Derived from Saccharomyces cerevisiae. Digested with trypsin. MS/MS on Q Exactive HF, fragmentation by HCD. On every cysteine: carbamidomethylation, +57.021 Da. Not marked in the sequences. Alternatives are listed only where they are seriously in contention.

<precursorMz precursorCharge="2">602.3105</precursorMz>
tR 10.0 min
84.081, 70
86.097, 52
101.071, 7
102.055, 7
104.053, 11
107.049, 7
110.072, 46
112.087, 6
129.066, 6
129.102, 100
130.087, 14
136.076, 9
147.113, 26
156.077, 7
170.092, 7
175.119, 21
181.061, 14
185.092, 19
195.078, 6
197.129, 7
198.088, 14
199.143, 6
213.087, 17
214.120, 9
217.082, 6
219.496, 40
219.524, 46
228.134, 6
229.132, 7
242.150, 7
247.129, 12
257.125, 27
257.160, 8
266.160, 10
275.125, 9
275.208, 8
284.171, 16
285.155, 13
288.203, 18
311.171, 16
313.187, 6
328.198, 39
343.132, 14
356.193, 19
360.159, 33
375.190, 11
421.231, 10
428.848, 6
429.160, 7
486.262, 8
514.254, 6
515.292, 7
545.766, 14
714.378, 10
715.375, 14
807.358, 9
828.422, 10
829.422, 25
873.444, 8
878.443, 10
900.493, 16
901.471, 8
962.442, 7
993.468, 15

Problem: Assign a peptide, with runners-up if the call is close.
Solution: IPDSELQHHK (confidence 0.99)

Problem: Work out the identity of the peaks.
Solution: 147.11 [y1], 284.17 [y2], 421.23 [y3], 878.44 [y7], 993.47 [y8], 545.77 [y9++], 129.10 [y1-H2O], 130.09 [y1-NH3], 266.16 [y2-H2O], 84.08 [immonium K-NH3], 86.10 [immonium L/I], 101.07 [immonium Q], 102.06 [immonium E], 110.07 [immonium H]